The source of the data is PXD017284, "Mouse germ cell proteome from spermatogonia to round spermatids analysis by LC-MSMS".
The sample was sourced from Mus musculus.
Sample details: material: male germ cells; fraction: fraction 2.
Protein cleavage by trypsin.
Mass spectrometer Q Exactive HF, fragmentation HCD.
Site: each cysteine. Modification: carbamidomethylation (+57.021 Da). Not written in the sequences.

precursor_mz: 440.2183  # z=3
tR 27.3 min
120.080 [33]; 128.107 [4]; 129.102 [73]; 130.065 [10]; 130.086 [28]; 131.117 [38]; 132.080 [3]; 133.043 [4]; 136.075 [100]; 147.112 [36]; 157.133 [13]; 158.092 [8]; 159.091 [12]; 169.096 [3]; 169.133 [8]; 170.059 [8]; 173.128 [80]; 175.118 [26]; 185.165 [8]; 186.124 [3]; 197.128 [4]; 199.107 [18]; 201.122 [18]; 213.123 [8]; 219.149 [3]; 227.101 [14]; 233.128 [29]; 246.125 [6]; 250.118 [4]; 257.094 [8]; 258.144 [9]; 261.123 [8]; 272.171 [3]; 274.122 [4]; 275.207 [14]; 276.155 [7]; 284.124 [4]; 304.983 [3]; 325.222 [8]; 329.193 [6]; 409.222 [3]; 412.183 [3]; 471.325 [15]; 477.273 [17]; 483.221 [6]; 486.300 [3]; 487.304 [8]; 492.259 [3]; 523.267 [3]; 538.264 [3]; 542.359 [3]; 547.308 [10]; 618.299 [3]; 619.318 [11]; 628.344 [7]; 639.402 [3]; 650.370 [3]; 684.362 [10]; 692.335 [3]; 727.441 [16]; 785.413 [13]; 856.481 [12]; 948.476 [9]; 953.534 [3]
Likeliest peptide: LCPYTHGTLEK (confidence 0.99)
Modified residues: only the fixed ones; Elemental formula: C58H91N15O18S; Theoretical neutral mass: 1317.6387 Da; Precursor error: -4.3 ppm; Share of listed intensity explained: 37%; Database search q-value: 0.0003; Order not shown by the fragments: L1-C2, G7-L9
Labelled peaks: 147.11 is y(1)+ | 276.16 is y(2)+ | 547.31 is y(5)+ | 684.36 is y(6)+ | 785.41 is y(7)+ | 948.48 is y(8)+ | 523.27 is y(9)++ | 274.12 is b(2)+ | 129.10 is y(1)-H2O+ | 130.09 is y(1)-NH3+ | 258.14 is y(2)-H2O+ | 246.13 is a(2)+ | 133.04 is immonium C(cam) | 136.08 is immonium Y